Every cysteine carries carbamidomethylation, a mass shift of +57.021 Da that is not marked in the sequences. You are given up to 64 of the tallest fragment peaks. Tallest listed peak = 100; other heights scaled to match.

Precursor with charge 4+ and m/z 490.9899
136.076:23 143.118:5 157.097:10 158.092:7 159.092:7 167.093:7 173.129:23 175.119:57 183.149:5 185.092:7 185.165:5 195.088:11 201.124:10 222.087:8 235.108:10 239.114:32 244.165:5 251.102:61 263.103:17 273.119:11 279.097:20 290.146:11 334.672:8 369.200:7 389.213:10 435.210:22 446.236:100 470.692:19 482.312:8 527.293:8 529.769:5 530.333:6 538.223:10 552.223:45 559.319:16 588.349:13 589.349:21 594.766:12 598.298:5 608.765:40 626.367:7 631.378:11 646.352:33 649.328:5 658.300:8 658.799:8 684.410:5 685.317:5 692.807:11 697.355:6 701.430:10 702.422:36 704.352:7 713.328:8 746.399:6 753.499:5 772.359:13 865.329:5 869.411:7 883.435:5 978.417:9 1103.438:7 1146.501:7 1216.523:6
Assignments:
| m/z | ion |
|---|---|
| 175.119 | y1 +R |
| 290.146 | y2 +D |
| 389.213 | y3 +V |
| 446.236 | y4 +G |
| 559.319 | y5 +L |
| 646.352 | y6 +S |
| 239.114 | b2 +TH |
| 470.692 | b8^2+ |
| 1103.438 | b9 +Y |
| 552.223 | b9^2+ |
| 1216.523 | b10 +L |
| 608.765 | b10^2+ |
| 658.300 | b11^2+ +V |
| 158.092 | y1-NH3 |
| 273.119 | y2-NH3 |
| 692.807 | b12-H2O^2+ |
| 157.097 | int(GV) |
| 167.093 | int(HG-CO) |
| 173.129 | int(SL-CO) |
| 195.088 | int(HG) |
| 201.124 | int(SL) |
| 251.102 | int(DY-CO) |
| 279.097 | int(DY) |
| 136.076 | imm(Y) |
| 658.799 | b11^2+ 13C |
Peptide: THGDEERDYLVSLGVDR, 99%
Modified residues: none
Chemical formula: C82H129N25O31
Theoretical neutral mass: 1959.9286 Da
Precursor error: +0.9 ppm
Explained intensity: 63%
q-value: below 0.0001
From protein: Potassium efflux system family protein (MXAN_2260, Q1DA42)
Position in protein: 529-545
Protein's organism: Myxococcus xanthus
Observed mass: 1959.930 Da
Stretches of unproven order: T1-H2, G3-D8

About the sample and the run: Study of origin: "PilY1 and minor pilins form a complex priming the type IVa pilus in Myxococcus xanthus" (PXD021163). The sample was taken from Myxococcus xanthus DK 1622. The sample: strain: DK1622 derivative. The protein sample was treated with trypsin for digestion. Instrument: Q Exactive.